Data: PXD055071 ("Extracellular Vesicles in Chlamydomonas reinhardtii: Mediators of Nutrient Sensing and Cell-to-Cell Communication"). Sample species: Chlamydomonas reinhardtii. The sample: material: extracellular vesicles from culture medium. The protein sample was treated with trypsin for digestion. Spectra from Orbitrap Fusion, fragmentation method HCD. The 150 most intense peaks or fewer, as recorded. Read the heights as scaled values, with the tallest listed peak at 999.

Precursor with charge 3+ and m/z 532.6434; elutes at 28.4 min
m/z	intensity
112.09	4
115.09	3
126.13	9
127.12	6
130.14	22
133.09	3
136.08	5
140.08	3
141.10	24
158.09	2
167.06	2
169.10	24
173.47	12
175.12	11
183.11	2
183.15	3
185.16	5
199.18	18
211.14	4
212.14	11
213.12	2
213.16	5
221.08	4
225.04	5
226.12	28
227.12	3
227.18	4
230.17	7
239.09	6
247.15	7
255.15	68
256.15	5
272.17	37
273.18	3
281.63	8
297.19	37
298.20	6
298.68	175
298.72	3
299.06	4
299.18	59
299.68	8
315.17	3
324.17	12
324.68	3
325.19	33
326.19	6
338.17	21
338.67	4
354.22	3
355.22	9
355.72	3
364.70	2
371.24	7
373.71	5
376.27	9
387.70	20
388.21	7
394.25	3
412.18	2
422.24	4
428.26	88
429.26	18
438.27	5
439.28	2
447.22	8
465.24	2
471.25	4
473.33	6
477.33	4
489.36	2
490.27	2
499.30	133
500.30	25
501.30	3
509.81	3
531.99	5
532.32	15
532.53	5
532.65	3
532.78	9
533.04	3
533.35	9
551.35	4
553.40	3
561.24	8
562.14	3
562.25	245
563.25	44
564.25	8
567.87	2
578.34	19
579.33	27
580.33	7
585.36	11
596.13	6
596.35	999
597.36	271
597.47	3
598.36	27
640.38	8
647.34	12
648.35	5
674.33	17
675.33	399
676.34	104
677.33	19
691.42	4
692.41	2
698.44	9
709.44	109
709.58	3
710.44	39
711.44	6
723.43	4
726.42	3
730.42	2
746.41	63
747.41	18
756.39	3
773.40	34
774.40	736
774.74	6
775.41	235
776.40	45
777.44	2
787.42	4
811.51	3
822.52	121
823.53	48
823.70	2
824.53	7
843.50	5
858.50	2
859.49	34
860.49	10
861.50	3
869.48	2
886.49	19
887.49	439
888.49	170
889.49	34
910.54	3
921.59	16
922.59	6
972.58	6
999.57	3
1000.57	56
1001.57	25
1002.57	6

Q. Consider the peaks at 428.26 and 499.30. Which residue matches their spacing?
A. Gap: 71.04 | Match: alanine (A) | Residue mass: 71.04

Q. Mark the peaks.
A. 175.12 -> y1 | 272.17 -> y2 | 371.24 -> y3 | 428.26 -> y4 | 499.30 -> y5 | 596.35 -> y6 | 298.68 -> y6++ | 709.44 -> y7 | 355.22 -> y7++ | 822.52 -> y8 | 921.59 -> y9 | 447.22 -> b2 | 562.25 -> b3 | 675.33 -> b4 | 774.40 -> b5 | 887.49 -> b6 | 1000.57 -> b7 | 158.09 -> y1-NH3 | 255.15 -> y2-NH3 | 354.22 -> y3-NH3 | 579.33 -> y6-NH3 | 692.41 -> y7-NH3 | 756.39 -> b5-H2O | 869.48 -> b6-H2O | 647.34 -> a4 | 746.41 -> a5 | 859.49 -> a6 | 972.58 -> a7 | 141.10 -> PA-CO internal | 169.10 -> PA internal | 183.15 -> IP-CO internal | 185.16 -> LV-CO internal | 199.18 -> II-CO internal | 211.14 -> IP internal | 213.16 -> LV internal | 226.12 -> PAG internal | 227.18 -> II internal | 325.19 -> PAGV internal | 422.24 -> PAGVP internal | 112.09 -> imm R-NH3 | 230.17 -> cleaved tag | 126.13 -> reporter | 127.12 -> reporter | 130.14 -> reporter | 227.12 -> PAG internal isotope | 256.15 -> y2-NH3 isotope | 273.18 -> y2 isotope | 299.18 -> y6++ isotope | 299.68 -> y6++ 2nd isotope | 326.19 -> PAGV internal isotope | 355.72 -> y7++ isotope | 429.26 -> y4 isotope | 500.30 -> y5 isotope | 501.30 -> y5 2nd isotope | 563.25 -> b3 isotope | 564.25 -> b3 2nd isotope | 580.33 -> y6-NH3 isotope | 597.36 -> y6 isotope | 598.36 -> y6 2nd isotope | 676.34 -> b4 isotope | 677.33 -> b4 2nd isotope | 710.44 -> y7 isotope | 711.44 -> y7 2nd isotope | 747.41 -> a5 isotope | 775.41 -> b5 isotope | 776.40 -> b5 2nd isotope | 823.53 -> y8 isotope | 824.53 -> y8 2nd isotope | 860.49 -> a6 isotope | 861.50 -> a6 2nd isotope | 888.49 -> b6 isotope | 889.49 -> b6 2nd isotope | 922.59 -> y9 isotope | 1001.57 -> b7 isotope | 1002.57 -> b7 2nd isotope

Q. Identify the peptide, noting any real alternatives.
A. {"[+229.1629]-GC[+57.0215]DLVIIPAGVPR": "99%"}